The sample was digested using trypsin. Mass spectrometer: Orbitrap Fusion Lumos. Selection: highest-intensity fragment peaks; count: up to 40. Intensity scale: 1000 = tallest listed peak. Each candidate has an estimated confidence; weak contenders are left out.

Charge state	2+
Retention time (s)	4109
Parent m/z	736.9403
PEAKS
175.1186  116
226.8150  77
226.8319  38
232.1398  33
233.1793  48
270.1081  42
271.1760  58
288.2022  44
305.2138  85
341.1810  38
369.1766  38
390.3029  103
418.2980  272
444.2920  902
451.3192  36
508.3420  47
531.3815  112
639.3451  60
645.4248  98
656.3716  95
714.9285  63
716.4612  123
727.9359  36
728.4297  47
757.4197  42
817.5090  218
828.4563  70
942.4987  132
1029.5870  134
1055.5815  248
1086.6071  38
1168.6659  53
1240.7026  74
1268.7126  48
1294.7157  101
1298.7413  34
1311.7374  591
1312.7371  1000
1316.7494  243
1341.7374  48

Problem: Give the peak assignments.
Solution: y1+ 175.1186 | int(PN[Deamidated]G) 270.1081 | y2-NH3+ 271.1760 | y2+ 288.2022 | cleaved tag 305.2138 | int(PN[Deamidated]GV) 369.1766 | a1+ 390.3029 | b1+ 418.2980 | y4+ 444.2920 | b2+ 531.3815 | y6-NH3+ 639.3451 | b3+ 645.4248 | y6+ 656.3716 | b4+ 716.4612 | prec-H2O++ 727.9359 | prec-NH3++ 728.4297 | y7+ 757.4197 | b5+ 817.5090 | y8+ 828.4563 | y9+ 942.4987 | b7+ 1029.5870 | y10+ 1055.5815 | b8+ 1086.6071

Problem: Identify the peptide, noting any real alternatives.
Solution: [TMTpro]-LLNATPN[Deamidated]GVIR
Probability: 99%
Not ruled out: none

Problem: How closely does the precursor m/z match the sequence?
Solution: The calculated m/z equals 736.9414; accordingly, the error equals -1.5 ppm.

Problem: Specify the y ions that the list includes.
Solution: y1, y2, y4, y6, y7, y8, y9 and y10.

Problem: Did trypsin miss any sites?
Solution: Missed cleavages: none.